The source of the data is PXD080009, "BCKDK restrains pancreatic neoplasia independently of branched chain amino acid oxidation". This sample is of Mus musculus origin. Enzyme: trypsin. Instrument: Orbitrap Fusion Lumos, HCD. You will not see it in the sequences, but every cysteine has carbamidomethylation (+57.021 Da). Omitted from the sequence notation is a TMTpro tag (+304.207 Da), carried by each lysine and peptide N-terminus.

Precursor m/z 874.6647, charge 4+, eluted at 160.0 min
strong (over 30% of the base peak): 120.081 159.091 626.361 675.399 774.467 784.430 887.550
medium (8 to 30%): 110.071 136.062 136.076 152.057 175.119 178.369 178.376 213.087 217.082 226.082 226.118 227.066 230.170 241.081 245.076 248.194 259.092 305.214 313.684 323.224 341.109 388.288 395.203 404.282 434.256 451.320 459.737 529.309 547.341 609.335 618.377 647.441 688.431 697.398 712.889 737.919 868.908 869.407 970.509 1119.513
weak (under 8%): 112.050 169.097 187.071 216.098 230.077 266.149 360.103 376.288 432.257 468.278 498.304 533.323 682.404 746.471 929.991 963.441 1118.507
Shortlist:
- ELAGVLPQVHGS[Phospho]WES[Phospho]LNEDWSAPPASVR (confident)
Modified residues: phosphorylation on S12 and phosphorylation on S15 | Elemental formula: C143[13C]7H230N38[15N]2O52P2 | Monoisotopic mass: 3494.6234 Da | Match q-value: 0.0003 | Protein match: CDC42 effector protein 1 (Cdc42ep1, A0A0R4J0S1) | Protein positions: 357-384 | Species: Mus musculus | Neutral mass: 3494.630 Da | Order not shown by the fragments: P7-D19, A25-V27
Assigned peaks: [(110.071, "Imm-H"), (159.091, "Imm-W"), (169.097, "int. AP"), (175.119, "y1"), (217.082, "int. ED-CO"), (226.118, "int. PQ"), (227.066, "int. ED-H2O"), (245.076, "int. ED"), (266.149, "int. APP"), (305.214, "tag ion"), (313.684, "y6^2"), (432.257, "y4"), (434.256, "b1"), (529.309, "y5"), (547.341, "b2"), (609.335, "y6-NH3"), (618.377, "b3"), (626.361, "y6"), (675.399, "b4"), (697.398, "y7"), (737.919, "b12-H3PO4^2"), (746.471, "a5"), (774.467, "b5"), (784.430, "y8"), (887.550, "b6"), (970.509, "y9")]